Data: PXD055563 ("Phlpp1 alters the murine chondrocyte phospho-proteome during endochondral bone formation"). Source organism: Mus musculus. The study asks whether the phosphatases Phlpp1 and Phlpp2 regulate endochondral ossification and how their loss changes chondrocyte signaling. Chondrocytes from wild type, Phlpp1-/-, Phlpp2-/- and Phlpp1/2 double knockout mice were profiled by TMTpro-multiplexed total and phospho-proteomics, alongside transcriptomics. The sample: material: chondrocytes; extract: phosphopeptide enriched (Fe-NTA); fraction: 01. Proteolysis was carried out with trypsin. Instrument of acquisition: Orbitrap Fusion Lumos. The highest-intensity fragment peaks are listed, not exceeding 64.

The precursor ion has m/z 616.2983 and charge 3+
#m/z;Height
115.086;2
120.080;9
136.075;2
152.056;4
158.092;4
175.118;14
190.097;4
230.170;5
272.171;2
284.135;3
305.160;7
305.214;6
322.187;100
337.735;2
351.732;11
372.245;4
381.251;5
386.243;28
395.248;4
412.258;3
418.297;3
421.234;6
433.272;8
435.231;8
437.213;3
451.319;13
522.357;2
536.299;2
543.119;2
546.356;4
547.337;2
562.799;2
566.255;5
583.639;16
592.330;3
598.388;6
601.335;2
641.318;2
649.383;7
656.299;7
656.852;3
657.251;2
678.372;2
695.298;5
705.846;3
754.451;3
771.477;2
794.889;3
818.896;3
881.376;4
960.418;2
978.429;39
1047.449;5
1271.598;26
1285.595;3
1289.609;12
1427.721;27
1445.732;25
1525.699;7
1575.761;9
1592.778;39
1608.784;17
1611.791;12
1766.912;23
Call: [TMTpro]-QLRS[Phospho]PWEEDFR (confidence 99%)
PTMs: a TMTpro tag on the N-terminus and phosphorylation on S4; Molecular formula: C73[13C]7H121N20[15N]2O26P; Theoretical neutral mass: 1845.8736 Da; Intensity explained: 55%; Backbone bonds with an ion: 10 of 10; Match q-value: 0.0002
Identified fragments:
m/z 175.118: y1
m/z 322.187: y2
m/z 437.213: y3
m/z 566.255: y4
m/z 695.298: y5
m/z 881.376: y6
m/z 978.429: y7
m/z 433.272: b1
m/z 546.356: b2
m/z 351.732: b3++
m/z 435.231: b4++
m/z 641.318: b7++
m/z 705.846: b8++
m/z 1525.699: b9
m/z 158.092: y1-NH3
m/z 305.160: y2-NH3
m/z 960.418: y7-H2O
m/z 1047.449: y8-H3PO4
m/z 771.477: b4-H3PO4
m/z 386.243: b4-H3PO4++
m/z 592.330: b7-H3PO4++
m/z 656.852: b8-H3PO4++
m/z 1427.721: b9-H3PO4
m/z 583.639: precursor-H3PO4+++
m/z 657.251: int PWEED
m/z 120.080: immonium F
m/z 305.214: tag ion